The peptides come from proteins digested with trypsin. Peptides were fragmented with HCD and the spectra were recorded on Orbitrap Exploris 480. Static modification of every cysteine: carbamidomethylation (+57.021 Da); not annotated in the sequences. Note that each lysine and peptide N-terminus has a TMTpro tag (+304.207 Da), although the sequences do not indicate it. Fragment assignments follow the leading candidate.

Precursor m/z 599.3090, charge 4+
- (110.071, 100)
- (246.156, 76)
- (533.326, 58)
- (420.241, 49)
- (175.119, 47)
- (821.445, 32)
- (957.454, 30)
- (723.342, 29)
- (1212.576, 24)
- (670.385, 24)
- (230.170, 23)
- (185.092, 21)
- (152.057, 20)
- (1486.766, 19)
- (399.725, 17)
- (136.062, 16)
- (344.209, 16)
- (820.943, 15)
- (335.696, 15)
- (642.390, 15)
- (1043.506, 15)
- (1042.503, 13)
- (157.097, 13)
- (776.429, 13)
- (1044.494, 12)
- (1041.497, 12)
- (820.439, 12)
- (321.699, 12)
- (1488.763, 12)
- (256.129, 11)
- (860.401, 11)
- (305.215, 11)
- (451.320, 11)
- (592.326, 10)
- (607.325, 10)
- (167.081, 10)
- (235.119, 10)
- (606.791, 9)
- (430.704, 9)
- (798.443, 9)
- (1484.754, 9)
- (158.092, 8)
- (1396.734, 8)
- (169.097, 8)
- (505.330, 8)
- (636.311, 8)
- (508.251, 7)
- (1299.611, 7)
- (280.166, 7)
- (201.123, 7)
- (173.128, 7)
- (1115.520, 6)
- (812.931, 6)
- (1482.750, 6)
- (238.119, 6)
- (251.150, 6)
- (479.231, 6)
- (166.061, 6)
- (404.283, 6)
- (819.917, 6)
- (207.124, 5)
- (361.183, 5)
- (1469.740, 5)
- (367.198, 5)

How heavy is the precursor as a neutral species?
The calculation (m/z − 1.00728) × 4 returns 2393.207 Da.

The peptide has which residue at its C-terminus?
Arginine, written R.

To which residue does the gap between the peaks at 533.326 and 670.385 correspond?
Gap: 137.059 | Match: histidine (H) | Residue mass: 137.059

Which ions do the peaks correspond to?
y1 175.12
y4 508.25
y5 636.31
y6 723.34
y7 860.40
y7^2 430.70
y8 957.45
y8^2 479.23
y9 1044.49
y10 1115.52
y11 1212.58
y11^2 606.79
y12 1299.61
b1 420.24
b2 533.33
b3 670.39
b3^2 335.70
b4 798.44
b4^2 399.73
y1-17 158.09
a2 505.33
a3 642.39
internal-PS-28 157.10
internal-PS-18 167.08
internal-PA 169.10
internal-SL-28 173.13
internal-PS 185.09
internal-SL 201.12
internal-PH-28 207.12
internal-PH 235.12
internal-SPA-18 238.12
internal-LH 251.15
internal-SPA 256.13
Imm-H 110.07
tag ion 305.22

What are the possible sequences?
DLHQPSLSPASPHSQGFER
Reliability: near certain
Lower-ranked matches: none close

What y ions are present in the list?
y1, y4, y5, y6, y7, y8, y9, y10, y11 and y12.